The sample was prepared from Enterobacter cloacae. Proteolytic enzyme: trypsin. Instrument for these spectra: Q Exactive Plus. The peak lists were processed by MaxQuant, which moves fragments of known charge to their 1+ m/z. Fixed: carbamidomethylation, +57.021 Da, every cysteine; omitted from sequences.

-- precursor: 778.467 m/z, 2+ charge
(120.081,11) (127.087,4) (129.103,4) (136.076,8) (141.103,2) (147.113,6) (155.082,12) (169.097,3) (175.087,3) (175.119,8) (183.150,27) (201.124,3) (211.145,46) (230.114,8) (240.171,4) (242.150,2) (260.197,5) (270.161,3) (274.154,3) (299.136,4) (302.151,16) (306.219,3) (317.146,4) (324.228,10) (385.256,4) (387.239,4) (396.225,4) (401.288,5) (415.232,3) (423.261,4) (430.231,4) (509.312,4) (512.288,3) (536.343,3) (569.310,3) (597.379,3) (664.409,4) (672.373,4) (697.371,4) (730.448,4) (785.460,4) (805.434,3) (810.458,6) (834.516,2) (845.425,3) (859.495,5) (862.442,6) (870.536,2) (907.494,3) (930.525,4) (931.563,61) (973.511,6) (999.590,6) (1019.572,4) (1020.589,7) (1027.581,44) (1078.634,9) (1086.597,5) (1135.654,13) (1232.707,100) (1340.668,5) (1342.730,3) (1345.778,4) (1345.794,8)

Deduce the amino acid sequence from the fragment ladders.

In neutral form, the 2+ precursor at m/z 778.467 has a mass of 1554.919 Da.

y ions read from the C-terminal end; the starting point is water plus a proton (19.018):
y1 147.113: +128.095 = K
y2 260.197: +113.084 = L/I
y3 423.261: +163.064 = Y
y4 536.343: +113.082 = L/I
y5 664.409: +128.066 = Q
y7 834.516: +170.107 = maybe A + V, or G + L/I; order not shown
y8 931.563: +97.047 = P
y9 1078.634: +147.071 = F
y10 1135.654: +57.020 = G
y11 1232.707: +97.053 = P
y12 1345.794: +113.087 = L/I
Spacing between the final y ion and MH+: 210.13 = maybe L/I + P; order not shown

b series, N-terminal residue first, counted from a proton (1.007):
b2 211.145: +210.138 = maybe L/I + P; order not shown
b3 324.228: +113.083 = L/I
b? 1020.589: +696.361 = a gap (residues unknown)

These singly charged ions give only part of the sequence: {210.138}LPGFP{170.107}QLYLK. Each L may be isoleucine.

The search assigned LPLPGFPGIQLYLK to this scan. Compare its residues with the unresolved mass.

Gap 210.138 -> LP (210.137)
Gap 170.107 -> GI (170.106)
The whole peptide comes to 1554.917 Da, against 1554.919 measured.

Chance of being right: 0.99
Peak annotations: y11 at 1232.707; y8 at 931.563; b2 at 211.145; a2 at 183.150; int PGF at 302.151; y10 at 1135.654; int PG at 155.082; F immonium at 120.081; b3 at 324.228; y9 at 1078.634; Y immonium at 136.076; y12 at 1345.794; b10 at 1020.589; y1 at 147.113; y2 at 260.197; int PGIQ at 396.225; y1-H2O at 129.103; int PGIQLY at 672.373; y5 at 664.409; int PG-CO at 127.087; int PGIQL at 509.312; y3 at 423.261; int PLPGF at 512.288; int PGFPGI at 569.310; int LPGF at 415.232; y4 at 536.343; b3-H2O at 306.219; y7 at 834.516; int IQ at 242.150